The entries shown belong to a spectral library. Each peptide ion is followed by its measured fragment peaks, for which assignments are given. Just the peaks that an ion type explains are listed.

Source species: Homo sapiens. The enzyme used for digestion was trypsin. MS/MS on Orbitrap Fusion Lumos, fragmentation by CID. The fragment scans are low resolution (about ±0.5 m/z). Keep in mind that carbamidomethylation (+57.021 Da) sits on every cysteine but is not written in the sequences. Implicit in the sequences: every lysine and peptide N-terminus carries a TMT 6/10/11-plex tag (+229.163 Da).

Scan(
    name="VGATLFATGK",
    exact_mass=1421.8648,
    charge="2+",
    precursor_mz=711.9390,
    ms2={329.22: (30, "b1"), 376.29: (14, "y1"), 386.26: (13, "b2"), 429.17: (9, "a3"), 433.23: (45, "y2"), 457.25: (32, "b3"), 517.37: (5, "y3-NH3"), 534.26: (51, "y3"), 535.26: (6, "y3 isotope"), 558.32: (41, "b4"), 588.35: (7, "y4-NH3"), 605.43: (62, "y4"), 643.44: (11, "a5"), 671.52: (49, "b5"), 703.02: (48, "precursor-H2O^2"), 752.47: (100, "y5"), 790.46: (18, "a6"), 818.47: (70, "b6"), 865.47: (63, "y6"), 889.57: (74, "b7"), 890.75: (17, "b7 isotope"), 966.59: (46, "y7"), 967.65: (10, "y7 isotope"), 972.51: (5, "b8-H2O"), 990.45: (23, "b8"), 991.57: (8, "b8 isotope"), 1047.70: (12, "b9"), 1094.73: (91, "y9"), 1095.58: (19, "y9 isotope")}
)
Conf.: 0.99